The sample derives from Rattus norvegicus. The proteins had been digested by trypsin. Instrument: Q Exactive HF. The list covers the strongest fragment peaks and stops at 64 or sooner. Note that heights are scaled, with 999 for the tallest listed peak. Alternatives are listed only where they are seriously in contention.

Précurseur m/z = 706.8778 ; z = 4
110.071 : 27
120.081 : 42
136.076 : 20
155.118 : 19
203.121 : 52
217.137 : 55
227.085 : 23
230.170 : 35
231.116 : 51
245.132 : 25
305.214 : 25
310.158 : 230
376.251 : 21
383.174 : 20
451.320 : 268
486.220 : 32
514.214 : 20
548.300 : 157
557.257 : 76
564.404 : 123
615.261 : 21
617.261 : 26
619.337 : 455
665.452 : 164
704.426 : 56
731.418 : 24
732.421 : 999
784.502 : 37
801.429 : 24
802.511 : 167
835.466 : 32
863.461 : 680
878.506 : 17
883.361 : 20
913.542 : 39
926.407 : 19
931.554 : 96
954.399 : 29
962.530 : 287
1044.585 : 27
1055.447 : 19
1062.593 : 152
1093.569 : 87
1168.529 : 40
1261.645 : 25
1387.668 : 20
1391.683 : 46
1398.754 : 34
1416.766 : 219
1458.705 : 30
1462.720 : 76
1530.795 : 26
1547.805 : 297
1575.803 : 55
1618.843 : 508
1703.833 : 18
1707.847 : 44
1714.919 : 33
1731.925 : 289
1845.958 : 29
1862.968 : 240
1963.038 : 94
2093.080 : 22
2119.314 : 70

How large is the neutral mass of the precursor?
Neutral mass: 2823.482 Da; formula: (m/z − 1.00728) × 4.

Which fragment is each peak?
451.32: y1
564.40: y2
665.45: y3
802.51: y4
931.55: y5
1062.59: y6
1416.77: y7
1547.81: y8
1618.84: y9
1731.93: y10
1862.97: y11
2093.08: y13
376.25: b1
548.30: b3
619.34: b4
732.42: b5
863.46: b6
962.53: b7
1093.57: b8
784.50: y4-18
913.54: y5-18
1044.59: y6-18
1398.75: y7-18
704.43: a5
835.47: a6
203.12: internal-MV-28
217.14: internal-LM-28
231.12: internal-MV
245.13: internal-LM
486.22: internal-MK(+226.08)
557.26: internal-AMK(+226.08)
615.26: internal-K(+226.08)ME
617.26: internal-MK(+226.08)M
110.07: immonium H
305.21: whole tag

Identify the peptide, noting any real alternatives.
(+304.21)-AGDALMVMIAMK(+226.08)MEHTIK(+304.21) - 0.90